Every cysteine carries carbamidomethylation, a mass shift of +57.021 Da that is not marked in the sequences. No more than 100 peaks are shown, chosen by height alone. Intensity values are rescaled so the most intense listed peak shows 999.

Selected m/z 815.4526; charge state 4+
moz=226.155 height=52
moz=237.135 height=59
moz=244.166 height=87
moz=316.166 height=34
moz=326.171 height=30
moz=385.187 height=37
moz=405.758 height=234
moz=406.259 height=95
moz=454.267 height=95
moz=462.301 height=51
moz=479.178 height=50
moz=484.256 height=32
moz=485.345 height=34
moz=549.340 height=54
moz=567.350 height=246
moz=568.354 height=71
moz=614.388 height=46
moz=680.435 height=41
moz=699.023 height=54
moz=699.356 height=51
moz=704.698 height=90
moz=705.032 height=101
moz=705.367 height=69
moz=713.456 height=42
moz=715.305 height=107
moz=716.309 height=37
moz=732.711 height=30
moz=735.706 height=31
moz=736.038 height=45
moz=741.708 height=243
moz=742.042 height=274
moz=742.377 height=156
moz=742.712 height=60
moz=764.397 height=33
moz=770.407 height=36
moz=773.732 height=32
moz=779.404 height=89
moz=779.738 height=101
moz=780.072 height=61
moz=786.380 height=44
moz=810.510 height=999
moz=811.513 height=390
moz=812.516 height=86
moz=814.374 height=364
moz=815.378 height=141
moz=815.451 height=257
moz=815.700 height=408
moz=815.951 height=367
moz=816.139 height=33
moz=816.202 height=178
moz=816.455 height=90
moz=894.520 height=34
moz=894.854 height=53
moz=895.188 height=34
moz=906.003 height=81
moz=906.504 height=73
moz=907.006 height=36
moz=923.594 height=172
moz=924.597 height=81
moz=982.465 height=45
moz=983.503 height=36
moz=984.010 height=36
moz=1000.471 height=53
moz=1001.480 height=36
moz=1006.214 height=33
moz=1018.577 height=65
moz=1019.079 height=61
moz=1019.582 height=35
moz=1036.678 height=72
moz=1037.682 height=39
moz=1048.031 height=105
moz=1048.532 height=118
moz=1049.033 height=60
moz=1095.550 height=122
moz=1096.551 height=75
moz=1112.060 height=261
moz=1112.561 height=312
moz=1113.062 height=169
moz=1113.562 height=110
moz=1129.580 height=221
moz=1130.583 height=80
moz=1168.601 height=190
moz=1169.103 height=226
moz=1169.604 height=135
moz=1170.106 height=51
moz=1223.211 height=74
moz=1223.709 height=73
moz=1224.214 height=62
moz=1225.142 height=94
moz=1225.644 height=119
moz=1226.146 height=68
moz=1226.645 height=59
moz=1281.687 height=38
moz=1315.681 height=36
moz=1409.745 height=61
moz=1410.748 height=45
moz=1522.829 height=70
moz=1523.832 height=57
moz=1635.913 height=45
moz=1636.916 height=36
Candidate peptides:
#1 GYEEVHVPALKPKPFGSEEQLLPVEKLPK - 99%
Modified residues: none; Calculated monoisotopic mass: 3257.7700 Da; Precursor error: +3.5 ppm; Explained intensity: 80%; Protein match: U5 small nuclear ribonucleoprotein 200 kDa helicase (SNRNP200, O75643); Protein's organism: Homo sapiens; Order not fixed by the main ion series: G1-E4, P8-A9, P12-K13, P14-E18, K26-L27, P28-K29
Fragment matches: y2+ = 244.166; y4+ = 485.345; y5+ = 614.388; y6+ = 713.456; y7+ = 810.510; y7++ = 405.758; y8+ = 923.594; y8++ = 462.301; y9+ = 1036.678; y16++ = 906.003; y18++ = 1018.577; y22++ = 1223.211; y24+++ = 894.520; b4+ = 479.178; b6+ = 715.305; b9+ = 982.465; b10+ = 1095.550; b18++ = 983.503; b19++ = 1048.031; b19+++ = 699.023; b20++ = 1112.060; b20+++ = 741.708; b21++ = 1168.601; b21+++ = 779.404; b22++ = 1225.142; y2-H2O+ = 226.155; prec++++ = 815.451; internal VH = 237.135; internal PVE = 326.171; internal PVEK = 454.267; internal PVEKL = 567.350; y7++ 13C = 406.259; internal PVEKL 13C = 568.354; b19+++ 13C = 699.356; b6+ 13C = 716.309; b20+++ 13C = 742.042; b20+++ 13C2 = 742.377; b20+++ 13C3 = 742.712; b21+++ 13C = 779.738; b21+++ 13C2 = 780.072; y7+ 13C = 811.513; y7+ 13C2 = 812.516; prec++++ 13C = 815.700; prec++++ 13C2 = 815.951; prec++++ 13C3 = 816.202; y24+++ 13C = 894.854; y24+++ 13C2 = 895.188; y16++ 13C = 906.504; y16++ 13C2 = 907.006; y8+ 13C = 924.597; b18++ 13C = 984.010; y18++ 13C = 1019.079; y18++ 13C2 = 1019.582; y9+ 13C = 1037.682; b19++ 13C = 1048.532; b19++ 13C2 = 1049.033; b10+ 13C = 1096.551; b20++ 13C = 1112.561; b20++ 13C2 = 1113.062; b20++ 13C3 = 1113.562; b21++ 13C = 1169.103; b21++ 13C2 = 1169.604; b21++ 13C3 = 1170.106; y22++ 13C = 1223.709; y22++ 13C2 = 1224.214; b22++ 13C = 1225.644; b22++ 13C2 = 1226.146; b22++ 13C3 = 1226.645

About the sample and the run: Biological source: Homo sapiens. The sample: strain: HEK293T; material: cells; treatment: MAGED2 R446C bait; genotype: MAGED2 R446C. Peptides were generated by digestion with trypsin. Precursors were fragmented using HCD.